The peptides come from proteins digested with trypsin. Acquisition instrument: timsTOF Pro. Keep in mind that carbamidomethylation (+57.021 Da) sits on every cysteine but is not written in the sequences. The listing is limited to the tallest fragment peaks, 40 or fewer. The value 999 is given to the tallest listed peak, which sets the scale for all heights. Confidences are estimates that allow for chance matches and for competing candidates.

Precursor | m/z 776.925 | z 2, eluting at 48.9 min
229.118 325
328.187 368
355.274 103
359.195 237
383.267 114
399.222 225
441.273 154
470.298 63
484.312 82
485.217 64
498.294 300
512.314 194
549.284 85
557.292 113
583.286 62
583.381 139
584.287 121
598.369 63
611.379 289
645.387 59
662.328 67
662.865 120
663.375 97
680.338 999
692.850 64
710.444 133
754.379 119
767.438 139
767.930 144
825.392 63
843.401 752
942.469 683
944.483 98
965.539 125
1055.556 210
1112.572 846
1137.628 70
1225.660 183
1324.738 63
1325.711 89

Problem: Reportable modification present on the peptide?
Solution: Nope.

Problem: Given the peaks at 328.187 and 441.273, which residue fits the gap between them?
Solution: Taking the difference yields 113.086, in agreement with leucine or isoleucine (L/I), residue mass 113.084.

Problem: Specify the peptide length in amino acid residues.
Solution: It contains 14 residues.

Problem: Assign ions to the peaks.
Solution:
- y6+, 680.338
- y10+, 1112.572
- y7+, 843.401
- y8+, 942.469
- b3+, 328.187
- b2+, 229.118
- b5+, 498.294
- b6+, 611.379
- y3+, 359.195
- int. EVIG, 399.222
- y9+, 1055.556
- y11+, 1225.660
- b4+, 441.273
- precursor-H2O++, 767.930
- a6+, 583.381
- b7+, 710.444
- y12++, 662.865
- int. VIGI, 383.267
- y6-H2O+, 662.328
- int. YPSH, 485.217
- a5+, 470.298
- y7-H2O+, 825.392
- y12+, 1324.738
- y5+, 583.286

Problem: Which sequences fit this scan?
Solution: VEVIGIVYPSHPDK [very high]

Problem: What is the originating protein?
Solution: Sodefrin repeats A (B3G3Z6), residues 735 to 748; number of other genes with the same peptide: 1.

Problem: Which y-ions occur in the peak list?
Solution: y3, y5, y6, y7, y8, y9, y10, y11 and y12.

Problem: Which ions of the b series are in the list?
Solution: b2, b3, b4, b5, b6 and b7.